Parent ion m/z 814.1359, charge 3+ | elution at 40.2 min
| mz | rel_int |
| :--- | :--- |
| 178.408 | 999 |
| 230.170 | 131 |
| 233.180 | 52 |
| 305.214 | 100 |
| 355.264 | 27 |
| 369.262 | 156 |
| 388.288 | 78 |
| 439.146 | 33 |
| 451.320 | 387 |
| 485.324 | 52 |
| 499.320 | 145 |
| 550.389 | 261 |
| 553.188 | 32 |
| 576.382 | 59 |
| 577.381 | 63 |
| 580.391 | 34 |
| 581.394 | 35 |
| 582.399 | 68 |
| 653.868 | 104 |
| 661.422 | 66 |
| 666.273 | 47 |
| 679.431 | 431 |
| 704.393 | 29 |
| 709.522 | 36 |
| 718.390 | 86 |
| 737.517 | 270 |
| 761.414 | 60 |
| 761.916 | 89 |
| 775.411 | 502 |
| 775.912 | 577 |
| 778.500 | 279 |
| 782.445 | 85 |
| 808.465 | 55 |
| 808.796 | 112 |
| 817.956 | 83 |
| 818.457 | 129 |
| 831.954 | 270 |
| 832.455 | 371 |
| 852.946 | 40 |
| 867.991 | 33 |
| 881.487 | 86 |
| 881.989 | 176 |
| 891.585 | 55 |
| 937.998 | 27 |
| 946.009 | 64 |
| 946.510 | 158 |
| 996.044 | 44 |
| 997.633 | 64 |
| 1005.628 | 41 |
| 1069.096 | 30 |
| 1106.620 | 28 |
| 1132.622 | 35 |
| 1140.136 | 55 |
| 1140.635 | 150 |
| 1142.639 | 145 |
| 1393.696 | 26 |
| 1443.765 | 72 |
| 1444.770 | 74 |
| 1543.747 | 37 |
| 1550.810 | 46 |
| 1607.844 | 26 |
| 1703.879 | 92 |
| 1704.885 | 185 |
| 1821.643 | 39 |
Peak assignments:
* 775.912 = b(8)++ isotope
* 775.411 = b(8)++
* 679.431 = y(3)
* 451.320 = y(1)
* 832.455 = b(9)++ isotope
* 778.500 = y(4)
* 831.954 = b(9)++
* 737.517 = b(1)
* 550.389 = y(2)
* 1704.885 = y(12) isotope
* 881.989 = b(10)++ isotope
* 369.262 = b(1)++
* 499.320 = b(3)++
* 808.796 = p-NH3+++ isotope
* 653.868 = b(6)++
* 305.214 = whole tag
* 1703.879 = y(12)
* 718.390 = b(7)++
* 881.487 = b(10)++
* 1444.770 = y(10) isotope
* 1443.765 = y(10)
* 661.422 = y(3)-H2O
* 997.633 = b(3)
* 946.009 = b(11)++
* 891.585 = y(5)
* 808.465 = p-NH3+++
* 666.273 = PDD[Dehydrated]ENL internal
* 1005.628 = y(6)
* 709.522 = a(1)
* 439.146 = PDD[Dehydrated]E internal
* 553.188 = PDD[Dehydrated]EN internal
Sequence: [TMTpro]-K[TMTpro]PYPDD[Dehydrated]ENLVEVK[TMTpro] (weak, 45%); alternatively [TMTpro]-K[TMTpro]PYPD[Dehydrated]DENLVEVK[TMTpro] (weak, 40%)
The peaks do not settle the modification site.

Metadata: Taxonomy: Homo sapiens. Experimental condition: strain: HCT116; material: cell lysate; extract: soluble fraction after 48-58 °C heat gradient; multiplexed treatments: water control, O-acetyl-ADP-ribose, ADP-ribose, nicotinamide, NAD, AMP (1 mM each). Cleavage enzyme: trypsin. The instrument in this experiment was Orbitrap Fusion Lumos; ions were fragmented by HCD.